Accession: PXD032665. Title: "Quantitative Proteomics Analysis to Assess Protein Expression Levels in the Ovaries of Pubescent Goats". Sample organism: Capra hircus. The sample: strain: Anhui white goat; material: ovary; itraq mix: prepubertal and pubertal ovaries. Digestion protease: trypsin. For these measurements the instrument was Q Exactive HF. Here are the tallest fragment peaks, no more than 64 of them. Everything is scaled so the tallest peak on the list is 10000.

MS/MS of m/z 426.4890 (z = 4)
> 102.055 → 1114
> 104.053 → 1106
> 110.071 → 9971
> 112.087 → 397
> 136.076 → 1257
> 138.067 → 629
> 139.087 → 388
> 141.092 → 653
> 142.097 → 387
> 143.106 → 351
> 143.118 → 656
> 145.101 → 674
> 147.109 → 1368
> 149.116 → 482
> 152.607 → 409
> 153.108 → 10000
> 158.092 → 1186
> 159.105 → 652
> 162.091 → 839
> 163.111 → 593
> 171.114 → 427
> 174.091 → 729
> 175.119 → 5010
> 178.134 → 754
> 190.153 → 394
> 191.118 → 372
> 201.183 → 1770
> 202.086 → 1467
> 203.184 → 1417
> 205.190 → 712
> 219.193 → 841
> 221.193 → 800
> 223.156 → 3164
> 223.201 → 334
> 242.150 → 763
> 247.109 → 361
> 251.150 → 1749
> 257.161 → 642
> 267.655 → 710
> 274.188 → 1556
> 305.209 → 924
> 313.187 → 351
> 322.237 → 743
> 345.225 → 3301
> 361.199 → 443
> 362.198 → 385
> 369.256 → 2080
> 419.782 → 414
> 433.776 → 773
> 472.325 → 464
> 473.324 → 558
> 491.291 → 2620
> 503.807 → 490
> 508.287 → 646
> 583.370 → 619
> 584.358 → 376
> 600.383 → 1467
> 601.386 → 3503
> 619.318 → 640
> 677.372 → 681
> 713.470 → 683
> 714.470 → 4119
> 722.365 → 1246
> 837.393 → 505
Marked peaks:
175.119	y1 +R
274.188	y2 +V
345.225	y3 +A
508.287	y4 +Y
722.365	y6 +MT(-18.01)
837.393	y7 +D
369.256	b1++ +(+304.21)-K(+304.21)
433.776	b2++ +E
491.291	b3++ +D
158.092	y1-NH3
257.161	y2-NH3
102.055	imm(E)
104.053	imm(M)
112.087	imm(R-NH3)
136.076	imm(Y)
Rank 1: (+304.21)-K(+304.21)EDMT(-18.01)YAVR
Confidence: very likely
Alternatives: none close
PTMs: an iTRAQ 8-plex tag on the N-terminus, an iTRAQ 8-plex tag on K1 and dehydration on T5
Precursor mass error: -3.8 ppm
Bond coverage: 7 of 8
Observed mass: 1701.927 Da